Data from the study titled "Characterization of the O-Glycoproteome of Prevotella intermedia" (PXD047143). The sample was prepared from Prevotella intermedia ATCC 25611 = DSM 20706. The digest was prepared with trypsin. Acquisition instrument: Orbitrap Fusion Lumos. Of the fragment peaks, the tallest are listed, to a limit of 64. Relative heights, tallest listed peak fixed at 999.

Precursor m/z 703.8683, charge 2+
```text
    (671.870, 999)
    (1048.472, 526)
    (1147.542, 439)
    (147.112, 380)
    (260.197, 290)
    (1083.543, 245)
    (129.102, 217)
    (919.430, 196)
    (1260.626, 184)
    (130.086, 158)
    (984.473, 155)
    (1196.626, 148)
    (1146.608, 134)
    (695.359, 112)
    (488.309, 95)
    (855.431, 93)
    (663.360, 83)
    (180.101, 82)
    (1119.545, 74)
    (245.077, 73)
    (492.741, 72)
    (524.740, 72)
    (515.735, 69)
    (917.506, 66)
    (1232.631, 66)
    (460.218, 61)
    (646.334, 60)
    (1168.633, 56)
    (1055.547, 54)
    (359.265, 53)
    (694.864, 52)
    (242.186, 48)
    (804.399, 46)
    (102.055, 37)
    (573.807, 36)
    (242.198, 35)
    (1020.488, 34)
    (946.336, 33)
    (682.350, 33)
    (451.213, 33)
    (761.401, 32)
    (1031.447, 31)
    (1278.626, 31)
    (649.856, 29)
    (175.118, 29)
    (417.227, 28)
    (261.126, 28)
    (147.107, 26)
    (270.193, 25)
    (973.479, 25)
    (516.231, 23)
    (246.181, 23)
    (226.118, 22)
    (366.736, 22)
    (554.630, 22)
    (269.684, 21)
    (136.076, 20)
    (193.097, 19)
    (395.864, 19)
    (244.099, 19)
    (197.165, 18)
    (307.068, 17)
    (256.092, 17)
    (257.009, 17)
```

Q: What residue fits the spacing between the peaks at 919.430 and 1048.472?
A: Spacing 129.042 -> glutamate (E), residue mass 129.043.

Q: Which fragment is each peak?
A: 147.112: y1+; 260.197: y2+; 359.265: y3+; 488.309: y4+; 761.401: y7+; 270.193: b2+; 417.227: b3+; 646.334: b5+; 804.399: b7+; 919.430: b8+; 460.218: b8++; 1048.472: b9+; 524.740: b9++; 1147.542: b10+; 1260.626: b11+; 129.102: y1-H2O+; 130.086: y1-NH3+; 242.186: y2-H2O+; 973.479: y9-NH3+; 1119.545: y10-H2O+; 855.431: b8-CH4SO+; 451.213: b8-H2O++; 984.473: b9-CH4SO+; 1031.447: b9-NH3+; 515.735: b9-H2O++; 516.231: b9-NH3++; 1083.543: b10-CH4SO+; 1196.626: b11-CH4SO+; 242.198: a2+; 1232.631: a11+; 671.870: precursor-CH4SO++; 694.864: precursor-H2O++; 695.359: precursor-NH3++; 245.077: int DE; 261.126: int IM(ox); 102.055: imm E

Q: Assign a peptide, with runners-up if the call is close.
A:
1. RIM(ox)TQGTDEVIK (secure)

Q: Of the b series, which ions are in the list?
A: b2, b3, b5, b7, b8, b9, b10 and b11.

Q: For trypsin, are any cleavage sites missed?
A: 1, C-terminal to R1.

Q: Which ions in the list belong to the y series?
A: y1, y2, y3, y4 and y7.

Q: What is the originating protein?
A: DUF4252 domain-containing protein (CTM62_06090, A0A0S3UKS8), residues 109 to 120; number of other genes with the same peptide: 8.